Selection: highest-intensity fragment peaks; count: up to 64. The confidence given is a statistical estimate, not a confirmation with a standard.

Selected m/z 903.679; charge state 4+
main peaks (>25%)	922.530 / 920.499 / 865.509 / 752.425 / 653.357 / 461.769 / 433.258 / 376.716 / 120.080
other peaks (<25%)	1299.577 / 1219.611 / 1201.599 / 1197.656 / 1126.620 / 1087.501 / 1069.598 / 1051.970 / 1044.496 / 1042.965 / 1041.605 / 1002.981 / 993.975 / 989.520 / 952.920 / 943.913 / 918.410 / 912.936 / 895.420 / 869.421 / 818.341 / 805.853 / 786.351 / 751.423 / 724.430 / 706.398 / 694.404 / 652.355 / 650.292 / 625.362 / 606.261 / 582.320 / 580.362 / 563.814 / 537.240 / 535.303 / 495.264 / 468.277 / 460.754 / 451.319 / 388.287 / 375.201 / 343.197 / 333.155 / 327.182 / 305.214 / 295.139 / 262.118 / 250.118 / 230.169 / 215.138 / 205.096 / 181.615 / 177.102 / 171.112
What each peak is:
451.319 y1 +K[TMTpro]
580.362 y2 +E
694.404 y3 +N
920.499 y5 +PE
460.754 y5^2
1087.501 y6 +S[Phospho]
1299.577 y8 +PD
650.292 y8^2
805.853 y11^2 +SSH
918.410 y13^2 +PQ
468.277 b1 +[TMTpro]-Y
582.320 b2 +N
653.357 b3 +A
752.425 b4 +V
865.509 b5 +L
922.530 b6 +G
1069.598 b7 +F
1126.620 b8 +G
1197.656 b9 +A
989.520 y6-H3PO4
495.264 y6-H3PO4^2
1201.599 y8-H3PO4
869.421 y13-H3PO4^2
952.920 y14-H3PO4^2
1051.970 y16-H3PO4^2
625.362 a3
724.430 a4
1041.605 a7
171.112 int AV
177.102 int GF-CO
205.096 int GF
215.138 int LT
262.118 int GFG
333.155 int GFGA
343.197 int GALT
375.201 int LGFG
537.240 int PQSSH
120.080 immonium F
305.214 tag ion
Proposed sequence: [TMTpro]-YNAVLGFGALTPTS[Phospho]PQSSHPDS[Phospho]PENEK[TMTpro]
Probability correct: 90%
Alternative assignments: [TMTpro]-YNAVLGFGALTPT[Phospho]SPQSSHPDS[Phospho]PENEK[TMTpro] [10%]
Monoisotopic mass: 3610.6879 Da
Backbone bonds with an ion: 17 of 26
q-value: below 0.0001
From protein: PHD finger protein 21A (PHF21A, Q96BD5)
Residues: 434-460
Neutral mass: 3610.687 Da

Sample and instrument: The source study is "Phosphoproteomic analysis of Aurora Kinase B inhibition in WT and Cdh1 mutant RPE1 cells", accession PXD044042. The sample material stems from Homo sapiens. The sample: strain: RPE1; material: cells; tmt mix: wild type and Cdh1 mutant, barasertib and untreated. Digested with trypsin. The instrument was Orbitrap Eclipse, and the fragmentation method was HCD.